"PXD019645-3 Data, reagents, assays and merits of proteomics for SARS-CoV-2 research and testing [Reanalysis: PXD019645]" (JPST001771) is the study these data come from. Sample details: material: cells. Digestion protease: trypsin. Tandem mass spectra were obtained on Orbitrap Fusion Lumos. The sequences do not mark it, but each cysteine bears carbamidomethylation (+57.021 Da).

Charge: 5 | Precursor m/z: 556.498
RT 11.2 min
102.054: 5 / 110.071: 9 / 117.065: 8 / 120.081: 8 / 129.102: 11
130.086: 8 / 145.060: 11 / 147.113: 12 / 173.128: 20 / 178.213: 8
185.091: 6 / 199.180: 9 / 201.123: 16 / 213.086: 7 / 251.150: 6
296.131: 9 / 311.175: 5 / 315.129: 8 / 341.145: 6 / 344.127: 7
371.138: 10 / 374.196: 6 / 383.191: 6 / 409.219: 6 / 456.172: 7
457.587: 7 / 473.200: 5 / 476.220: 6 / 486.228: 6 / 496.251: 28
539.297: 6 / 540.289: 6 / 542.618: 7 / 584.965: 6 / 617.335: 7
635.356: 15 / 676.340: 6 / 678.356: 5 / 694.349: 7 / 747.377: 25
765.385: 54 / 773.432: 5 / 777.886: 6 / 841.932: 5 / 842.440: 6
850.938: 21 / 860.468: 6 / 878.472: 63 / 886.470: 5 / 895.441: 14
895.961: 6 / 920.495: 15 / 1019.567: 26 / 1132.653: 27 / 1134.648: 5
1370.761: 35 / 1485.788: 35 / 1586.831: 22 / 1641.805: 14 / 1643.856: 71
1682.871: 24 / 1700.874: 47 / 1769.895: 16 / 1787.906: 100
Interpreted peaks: Imm-E (102.054), Imm-H (110.071), int. SG-CO (117.065), Imm-F (120.081), y1-H2O+ (129.102), y1-NH3+ (130.086), int. SG (145.060), y1+ (147.113), a2+ (173.128), int. SP (185.091), b2+ (201.123), int. HL (251.150), b8-H2O++ (374.196), b4+ (409.219), y11+++ (457.587), b5+ (496.251), y5+ (617.335), y10++ (635.356), b7-H2O+ (676.340), b7+ (694.349), b8-H2O+ (747.377), b8+ (765.385), y6+ (773.432), y15-H2O++ (841.932), y15-H2O++ iso1 (842.440), y15++ (850.938), b9-H2O+ (860.468), b9+ (878.472), y7+ (920.495), y8+ (1019.567), y9+ (1132.653), y11+ (1370.761), y12+ (1485.788), y13+ (1586.831), y14+ (1643.856), y15-H2O+ (1682.871), y15+ (1700.874), y16-H2O+ (1769.895), y16+ (1787.906)
ID: TVAHSPTALISGGTDTHLVFRPLMEK
Est. probability: 99%
Modifications: none; Calculated monoisotopic mass: 2777.4534 Da; Share of listed intensity explained: 82%; Bonds covered: 19 of 25; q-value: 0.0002